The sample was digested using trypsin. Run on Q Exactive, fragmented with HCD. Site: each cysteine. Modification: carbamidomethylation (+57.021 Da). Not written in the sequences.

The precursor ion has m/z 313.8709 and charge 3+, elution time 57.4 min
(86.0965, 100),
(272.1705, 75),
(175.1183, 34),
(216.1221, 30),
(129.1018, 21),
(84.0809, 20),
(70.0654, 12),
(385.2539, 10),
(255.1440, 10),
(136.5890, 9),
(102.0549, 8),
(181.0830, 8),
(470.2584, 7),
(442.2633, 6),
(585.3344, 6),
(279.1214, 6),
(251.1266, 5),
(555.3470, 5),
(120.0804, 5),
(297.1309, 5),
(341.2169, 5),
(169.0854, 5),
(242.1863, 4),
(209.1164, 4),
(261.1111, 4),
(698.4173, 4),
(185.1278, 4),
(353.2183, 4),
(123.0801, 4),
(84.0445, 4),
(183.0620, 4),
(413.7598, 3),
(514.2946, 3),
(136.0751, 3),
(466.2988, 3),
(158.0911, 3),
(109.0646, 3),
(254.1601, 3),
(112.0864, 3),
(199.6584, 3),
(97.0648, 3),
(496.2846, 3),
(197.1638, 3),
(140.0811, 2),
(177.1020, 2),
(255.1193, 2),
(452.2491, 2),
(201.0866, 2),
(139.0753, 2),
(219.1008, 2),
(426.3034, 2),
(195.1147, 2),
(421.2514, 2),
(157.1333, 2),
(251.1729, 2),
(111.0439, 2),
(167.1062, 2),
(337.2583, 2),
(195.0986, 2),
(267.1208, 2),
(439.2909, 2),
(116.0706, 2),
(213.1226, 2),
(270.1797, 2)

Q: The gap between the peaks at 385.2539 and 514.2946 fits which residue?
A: The interval measures 129.0407 and matches glutamate (E), residue mass 129.0426.

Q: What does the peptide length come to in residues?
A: Residue count: 8.

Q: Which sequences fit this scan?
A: LKLAELPR
Confidence: secure, 99%

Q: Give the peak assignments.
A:
- y1, 175.1183
- y2, 272.1705
- y2++, 136.5890
- y3, 385.2539
- y4, 514.2946
- y5, 585.3344
- y6, 698.4173
- y7++, 413.7598
- b2, 242.1863
- b4, 426.3034
- b5, 555.3470
- y1-NH3, 158.0911
- y2-H2O, 254.1601
- y2-NH3, 255.1440
- y4-H2O, 496.2846
- b3-H2O, 337.2583
- internal LA-CO, 157.1333
- internal LA, 185.1278
- internal AE, 201.0866
- internal KLAE, 442.2633
- P immonium, 70.0654
- E-H2O immonium, 84.0445
- K-NH3 immonium, 84.0809
- L/I immonium, 86.0965
- E immonium, 102.0549
- R-NH3 immonium, 112.0864

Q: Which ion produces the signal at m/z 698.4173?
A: m/z 698.4173 is assigned as y6, that is, the last 6 residues (LAELPR), charge 1+.